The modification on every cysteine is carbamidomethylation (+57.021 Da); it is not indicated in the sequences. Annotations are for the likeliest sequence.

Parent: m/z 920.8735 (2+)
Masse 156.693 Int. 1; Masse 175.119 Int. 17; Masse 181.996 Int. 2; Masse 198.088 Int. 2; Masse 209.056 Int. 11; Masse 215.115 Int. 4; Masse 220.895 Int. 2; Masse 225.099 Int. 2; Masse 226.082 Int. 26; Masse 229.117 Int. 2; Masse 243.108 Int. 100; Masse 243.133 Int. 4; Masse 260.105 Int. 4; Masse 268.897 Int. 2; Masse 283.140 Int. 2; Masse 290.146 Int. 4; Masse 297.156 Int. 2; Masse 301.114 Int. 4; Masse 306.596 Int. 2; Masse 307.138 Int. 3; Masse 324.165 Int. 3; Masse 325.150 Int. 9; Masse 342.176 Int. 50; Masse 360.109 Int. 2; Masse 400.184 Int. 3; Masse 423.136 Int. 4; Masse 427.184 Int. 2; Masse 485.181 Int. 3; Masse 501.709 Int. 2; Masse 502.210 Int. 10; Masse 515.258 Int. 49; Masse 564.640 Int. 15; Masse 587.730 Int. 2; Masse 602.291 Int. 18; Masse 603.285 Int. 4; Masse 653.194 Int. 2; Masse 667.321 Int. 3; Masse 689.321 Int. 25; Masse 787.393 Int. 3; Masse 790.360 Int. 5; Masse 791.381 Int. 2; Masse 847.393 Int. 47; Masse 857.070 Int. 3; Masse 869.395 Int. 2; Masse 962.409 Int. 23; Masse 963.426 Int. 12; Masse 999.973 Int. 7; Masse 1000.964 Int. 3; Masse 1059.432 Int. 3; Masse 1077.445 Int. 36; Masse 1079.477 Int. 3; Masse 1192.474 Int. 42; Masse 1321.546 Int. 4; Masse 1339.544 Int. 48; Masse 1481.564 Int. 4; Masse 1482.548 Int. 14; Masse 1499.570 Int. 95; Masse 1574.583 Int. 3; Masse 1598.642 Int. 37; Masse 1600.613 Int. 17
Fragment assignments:
m/z 175.119: y1
m/z 215.115: a2
m/z 225.099: b2-H2O
m/z 226.082: b2-NH3
m/z 243.108: b2
m/z 260.105: internal VC
m/z 290.146: y2
m/z 324.165: b3-H2O
m/z 325.150: b3-NH3
m/z 342.176: b3
m/z 400.184: internal SSPQ
m/z 423.136: internal CFD
m/z 485.181: b4-NH3
m/z 502.210: b4
m/z 515.258: y4
m/z 587.730: y11-H2O++
m/z 602.291: y5
m/z 689.321: y6
m/z 790.360: y7
m/z 847.393: y8
m/z 962.409: y9
m/z 1059.432: y10-H2O
m/z 1077.445: y10
m/z 1192.474: y11
m/z 1321.546: y12-H2O
m/z 1339.544: y12
m/z 1481.564: y13-H2O
m/z 1482.548: y13-NH3
m/z 1499.570: y13
m/z 1598.642: y14
Call: NQVCFDDDGTSSPQDR (high)
Modified residues: only the fixed ones | Molecular formula: C72H109N23O32S | Precursor mass error: -0.3 ppm | Matched intensity: 85% | Bond coverage: 13 of 15 | From protein: Nuclear pore complex protein Nup93 (NUP93, Q8N1F7) | Protein positions: 419-434 | Protein's organism: Homo sapiens | Observed mass: 1839.732 Da | Order not fixed by the main ion series: N1-Q2, P13-Q14

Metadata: The sample originates from Homo sapiens. The sample: strain: NB4; material: cells; medium: RPMI-1640; method: label-free nanoLC-MS/MS, Q Exactive, Top10 HCD. The experiment used HCD for fragmentation.